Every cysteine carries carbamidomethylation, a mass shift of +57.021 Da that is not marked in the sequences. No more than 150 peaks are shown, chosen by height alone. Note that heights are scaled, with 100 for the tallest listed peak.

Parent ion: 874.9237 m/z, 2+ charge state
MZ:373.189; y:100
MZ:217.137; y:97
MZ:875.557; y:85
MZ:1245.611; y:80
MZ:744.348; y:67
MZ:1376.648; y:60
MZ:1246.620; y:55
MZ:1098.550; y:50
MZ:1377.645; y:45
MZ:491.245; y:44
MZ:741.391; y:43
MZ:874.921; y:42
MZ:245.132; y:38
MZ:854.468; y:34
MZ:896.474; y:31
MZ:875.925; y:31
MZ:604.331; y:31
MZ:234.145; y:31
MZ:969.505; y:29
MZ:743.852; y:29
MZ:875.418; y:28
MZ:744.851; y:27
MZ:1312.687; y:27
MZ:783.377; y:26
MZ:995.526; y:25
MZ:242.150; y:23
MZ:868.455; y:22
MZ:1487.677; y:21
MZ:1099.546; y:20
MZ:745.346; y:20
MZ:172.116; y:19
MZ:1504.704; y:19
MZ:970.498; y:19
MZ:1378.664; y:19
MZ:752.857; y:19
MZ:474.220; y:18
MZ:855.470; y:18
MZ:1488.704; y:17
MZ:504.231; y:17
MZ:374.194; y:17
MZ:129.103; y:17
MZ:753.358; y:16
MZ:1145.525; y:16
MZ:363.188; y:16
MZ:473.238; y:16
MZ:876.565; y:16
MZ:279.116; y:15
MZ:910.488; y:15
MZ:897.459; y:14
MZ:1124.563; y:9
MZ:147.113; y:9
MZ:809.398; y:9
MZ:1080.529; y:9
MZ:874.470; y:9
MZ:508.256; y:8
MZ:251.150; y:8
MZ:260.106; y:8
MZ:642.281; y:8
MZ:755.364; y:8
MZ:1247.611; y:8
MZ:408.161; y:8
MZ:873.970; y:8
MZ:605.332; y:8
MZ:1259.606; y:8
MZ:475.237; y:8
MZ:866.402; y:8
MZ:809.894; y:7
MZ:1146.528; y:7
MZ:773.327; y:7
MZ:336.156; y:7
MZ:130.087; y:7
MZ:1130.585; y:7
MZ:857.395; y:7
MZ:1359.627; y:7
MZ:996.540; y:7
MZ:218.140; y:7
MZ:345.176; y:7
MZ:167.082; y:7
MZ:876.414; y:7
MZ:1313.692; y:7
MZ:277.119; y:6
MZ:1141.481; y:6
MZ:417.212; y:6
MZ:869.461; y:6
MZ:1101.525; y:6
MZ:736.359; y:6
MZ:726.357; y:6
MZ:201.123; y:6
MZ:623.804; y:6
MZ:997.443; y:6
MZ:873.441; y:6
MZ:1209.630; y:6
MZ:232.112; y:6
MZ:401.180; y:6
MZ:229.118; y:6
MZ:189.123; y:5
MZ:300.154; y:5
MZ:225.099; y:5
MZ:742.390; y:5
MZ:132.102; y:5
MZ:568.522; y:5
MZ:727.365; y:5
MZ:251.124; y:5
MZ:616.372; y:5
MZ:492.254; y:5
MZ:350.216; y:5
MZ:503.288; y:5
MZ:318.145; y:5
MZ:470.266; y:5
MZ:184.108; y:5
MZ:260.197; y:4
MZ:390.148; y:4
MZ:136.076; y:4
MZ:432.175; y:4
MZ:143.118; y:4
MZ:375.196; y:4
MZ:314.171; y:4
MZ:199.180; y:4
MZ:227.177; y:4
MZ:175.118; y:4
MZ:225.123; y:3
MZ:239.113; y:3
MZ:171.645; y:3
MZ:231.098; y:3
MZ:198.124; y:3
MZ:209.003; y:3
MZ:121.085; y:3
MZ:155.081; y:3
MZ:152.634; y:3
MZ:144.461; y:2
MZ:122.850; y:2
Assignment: MLQMFEDLHIQESK
Confidence in the match: 0.99
Could also be: none close
Protein match: Multimerin-1 (MMRN1, Q13201)
Position in protein: 560-573
Observed mass: 1747.833 Da
Residues the ladder does not order: none
Assigned peaks:
| m/z | ion |
|---|---|
| 129.103 | y1-H2O |
| 130.087 | y1-NH3 |
| 147.113 | y1 |
| 201.123 | internal DL-CO |
| 217.137 | a2 |
| 218.140 | a2 isotope |
| 229.118 | internal DL |
| 232.112 | internal QM-CO |
| 234.145 | y2 |
| 242.150 | internal LQ |
| 245.132 | b2 |
| 251.124 | internal MF-CO |
| 251.150 | internal LH |
| 260.106 | internal QM |
| 277.119 | internal FE |
| 279.116 | internal MF |
| 345.176 | y3-H2O |
| 363.188 | y3 |
| 373.189 | b3 |
| 374.194 | b3 isotope |
| 375.196 | b3 2nd isotope |
| 390.148 | internal MFE-H2O |
| 408.161 | internal MFE |
| 473.238 | y4-H2O |
| 474.220 | y4-NH3 |
| 491.245 | y4 |
| 492.254 | y4 isotope |
| 504.231 | b4 |
| 604.331 | y5 |
| 605.332 | y5 isotope |
| 741.391 | y6 |
| 742.390 | y6 isotope |
| 743.852 | y12-H2O 2+ |
| 744.348 | y12-NH3 2+ |
| 744.851 | y12-NH3 2+ isotope |
| 745.346 | y12-NH3 2+ 2nd isotope |
| 752.857 | y12 2+ |
| 753.358 | y12 2+ isotope |
| 809.398 | y13 2+ |
| 809.894 | y13 2+ isotope |
| 854.468 | y7 |
| 855.470 | y7 isotope |
| 866.402 | parent-NH3 2+ |
| 874.921 | parent 2+ |
| 875.418 | parent 2+ isotope |
| 875.925 | parent 2+ 2nd isotope |
| 969.505 | y8 |
| 1080.529 | y9-H2O |
| 1098.550 | y9 |
| 1099.546 | y9 isotope |
| 1145.525 | b9 |
| 1146.528 | b9 isotope |
| 1245.611 | y10 |
| 1246.620 | y10 isotope |
| 1359.627 | y11-NH3 |
| 1376.648 | y11 |
| 1377.645 | y11 isotope |
| 1487.677 | y12-NH3 |
| 1504.704 | y12 |

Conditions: organism=Homo sapiens. Sample conditions: material: peripheral blood mononuclear cell nuclear extract; treatment: none (nuclear proteome); extract: nuclear extract, FASP digest; method: label-free, SAX fractionation; fraction: SAX pH 5. Fragment ions were generated by HCD.